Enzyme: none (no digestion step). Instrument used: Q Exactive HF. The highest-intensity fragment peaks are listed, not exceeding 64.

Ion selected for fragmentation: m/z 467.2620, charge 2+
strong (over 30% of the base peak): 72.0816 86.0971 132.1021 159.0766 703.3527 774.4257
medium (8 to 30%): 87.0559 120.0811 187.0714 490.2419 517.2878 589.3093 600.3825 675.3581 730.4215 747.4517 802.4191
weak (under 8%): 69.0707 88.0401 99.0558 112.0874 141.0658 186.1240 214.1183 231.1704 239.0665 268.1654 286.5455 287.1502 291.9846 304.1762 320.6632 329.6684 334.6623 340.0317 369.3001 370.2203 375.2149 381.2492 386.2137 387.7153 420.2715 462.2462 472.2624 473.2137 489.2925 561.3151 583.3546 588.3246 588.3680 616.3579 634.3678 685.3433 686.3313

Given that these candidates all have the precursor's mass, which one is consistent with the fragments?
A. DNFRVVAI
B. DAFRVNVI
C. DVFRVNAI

DAFRVNVI, labeled B.

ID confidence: firm, 99%
Interpreted peaks:
imm V	72.0816
imm L/I	86.0971
imm N	87.0559
a1	88.0401
imm R-17	112.0874
imm F	120.0811
y1	132.1021
a2	159.0766
VN-28 internal	186.1240
b2	187.0714
VN internal	214.1183
y2	231.1704
FR internal	304.1762
RVN internal	370.2203
AFR internal	375.2149
a4	462.2462
b4-17	473.2137
b4	490.2419
FRVN internal	517.2878
a5	561.3151
y5-17	583.3546
b5	589.3093
y5	600.3825
a6	675.3581
b6-18	685.3433
b6-17	686.3313
b6	703.3527
y6-17	730.4215
y6	747.4517
a7	774.4257
b7	802.4191